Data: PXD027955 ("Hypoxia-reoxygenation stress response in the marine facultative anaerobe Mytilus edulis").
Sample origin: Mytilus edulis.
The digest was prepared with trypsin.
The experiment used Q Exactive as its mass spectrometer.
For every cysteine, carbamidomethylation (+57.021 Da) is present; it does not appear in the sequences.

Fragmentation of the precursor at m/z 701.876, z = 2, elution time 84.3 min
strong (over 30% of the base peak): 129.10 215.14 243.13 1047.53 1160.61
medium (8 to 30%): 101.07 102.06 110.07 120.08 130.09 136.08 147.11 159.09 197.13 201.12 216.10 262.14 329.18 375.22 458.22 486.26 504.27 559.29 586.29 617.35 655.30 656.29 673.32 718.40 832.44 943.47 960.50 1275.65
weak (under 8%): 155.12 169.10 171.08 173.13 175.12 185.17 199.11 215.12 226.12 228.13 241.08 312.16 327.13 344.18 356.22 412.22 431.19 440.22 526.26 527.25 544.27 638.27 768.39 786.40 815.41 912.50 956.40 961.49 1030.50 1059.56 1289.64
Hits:
#1 LELSQNTLEIDK | 99%
Formula: C60H103N15O23
Share of listed intensity explained: 71%
Bonds covered: 10 of 11
Protein match: SEC63 (MEDL_59990, A0A8S3V030)
Organism: Mytilus edulis
Measured neutral mass: 1401.737 Da
Identified fragments: Imm-Q at 101.07; Imm-E at 102.06; y1-H2O at 129.10; y1-NH3 at 130.09; y1 at 147.11; LS-CO internal at 173.13; LS internal at 201.12; a2 at 215.14; SQ internal at 216.10; b2 at 243.13; y2 at 262.14; LSQ internal at 329.18; TLE internal at 344.18; b3 at 356.22; y3 at 375.22; SQNT internal at 431.19; ELSQ internal at 458.22; y4-H2O at 486.26; y4 at 504.27; y5 at 617.35; y6 at 718.40; b7-H2O at 768.39; b7 at 786.40; y7-NH3 at 815.41; y7 at 832.44; y8-NH3 at 943.47; y8 at 960.50; y9-NH3 at 1030.50; y9 at 1047.53; y10 at 1160.61